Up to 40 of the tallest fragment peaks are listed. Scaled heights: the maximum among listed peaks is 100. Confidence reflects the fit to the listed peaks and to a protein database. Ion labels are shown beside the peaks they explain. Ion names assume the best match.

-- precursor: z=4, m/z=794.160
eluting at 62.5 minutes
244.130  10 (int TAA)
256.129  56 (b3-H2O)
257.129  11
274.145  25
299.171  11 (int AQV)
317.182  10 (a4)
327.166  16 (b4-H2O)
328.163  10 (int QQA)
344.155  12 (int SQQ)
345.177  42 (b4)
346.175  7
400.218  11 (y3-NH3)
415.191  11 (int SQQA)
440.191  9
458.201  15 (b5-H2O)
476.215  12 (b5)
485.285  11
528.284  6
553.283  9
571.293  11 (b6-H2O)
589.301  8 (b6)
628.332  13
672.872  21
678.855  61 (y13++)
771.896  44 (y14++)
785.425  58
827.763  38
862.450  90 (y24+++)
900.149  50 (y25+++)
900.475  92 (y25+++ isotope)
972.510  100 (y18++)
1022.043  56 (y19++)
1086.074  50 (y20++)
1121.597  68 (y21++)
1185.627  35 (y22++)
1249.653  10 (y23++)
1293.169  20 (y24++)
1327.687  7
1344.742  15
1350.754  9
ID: TTAAMLSQQAQVSSVKWPSSVMAPGRGLER (prob. 90%)
PTMs: none
Elemental formula: C135H225N41O43S2
Explained intensity: 79%
Bond coverage: 11 of 29
Source protein: Mitotic deacetylase associated SANT domain protein (Mideas, E9Q2I4)
Measured neutral mass: 3172.611 Da

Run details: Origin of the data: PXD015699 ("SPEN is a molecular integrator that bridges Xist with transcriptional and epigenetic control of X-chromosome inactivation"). Sample organism: Mus musculus. The study asks how the Xist-binding protein SPEN mediates gene silencing during X-chromosome loss of activity in mouse embryos and embryonic stem cells. Proteomics after GFP-trap pull-down from nuclear extracts was used to identify protein partners of SPEN's SPOC domain. Nuclear extracts from 50 million cells, sonication and Benzonase digestion, overnight GFP-trap magnetic agarose immunoprecipitation, five washes. Sample conditions: material: nuclear extract; extract: GFP-trap immunoprecipitate. The enzyme used for digestion was trypsin. Mass spectrometer: Q Exactive HF-X. Fragmentation method: HCD.